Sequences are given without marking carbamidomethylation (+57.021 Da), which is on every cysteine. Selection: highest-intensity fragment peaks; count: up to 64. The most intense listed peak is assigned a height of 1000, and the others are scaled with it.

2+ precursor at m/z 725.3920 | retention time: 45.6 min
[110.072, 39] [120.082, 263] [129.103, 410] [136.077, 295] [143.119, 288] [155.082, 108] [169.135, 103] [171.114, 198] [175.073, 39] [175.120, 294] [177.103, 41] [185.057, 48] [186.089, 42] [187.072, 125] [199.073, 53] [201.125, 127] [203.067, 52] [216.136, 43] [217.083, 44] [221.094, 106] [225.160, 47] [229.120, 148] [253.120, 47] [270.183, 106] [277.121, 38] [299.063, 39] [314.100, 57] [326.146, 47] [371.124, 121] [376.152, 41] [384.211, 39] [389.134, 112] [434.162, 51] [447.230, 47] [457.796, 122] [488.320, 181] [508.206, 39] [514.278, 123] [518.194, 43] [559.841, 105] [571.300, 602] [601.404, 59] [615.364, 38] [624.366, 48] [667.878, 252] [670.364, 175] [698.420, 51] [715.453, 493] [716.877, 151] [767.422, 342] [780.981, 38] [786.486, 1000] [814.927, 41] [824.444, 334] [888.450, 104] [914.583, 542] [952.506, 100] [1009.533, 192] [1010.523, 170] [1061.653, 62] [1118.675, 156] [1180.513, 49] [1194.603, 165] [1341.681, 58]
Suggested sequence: DSEGFKANLSLLR (very high, 99%)
Modifications: none
Chemical formula: C63H104N18O21
Theoretical neutral mass: 1448.7623 Da
Error: +4.9 ppm
Explained intensity: 49%
Cleavages seen: 10 of 12
Protein's organism: Homo sapiens
Observed mass: 1448.769 Da
Ion assignments: y7 at 786.486, y8 at 914.583, y6 at 715.453, y1 at 175.120, immonium F at 120.082, y12²⁺ at 667.878, y4 at 488.320, y10 at 1118.675, p-NH3²⁺ at 716.877, internal-LS at 201.125, internal-EG at 187.072, y8²⁺ at 457.796, b4-H2O at 371.124, b4 at 389.134, y10²⁺ at 559.841, y9 at 1061.653, y5 at 601.404, b3-H2O at 314.100, internal-SE-H2O at 199.073, b2 at 203.067, y6-NH3 at 698.420, b2-H2O at 185.057, y11²⁺ at 624.366, internal-SE at 217.083, b5-H2O at 518.194, internal-AN at 186.089, a2 at 175.073

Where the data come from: The sample derives from Homo sapiens. Fragmentation | HCD.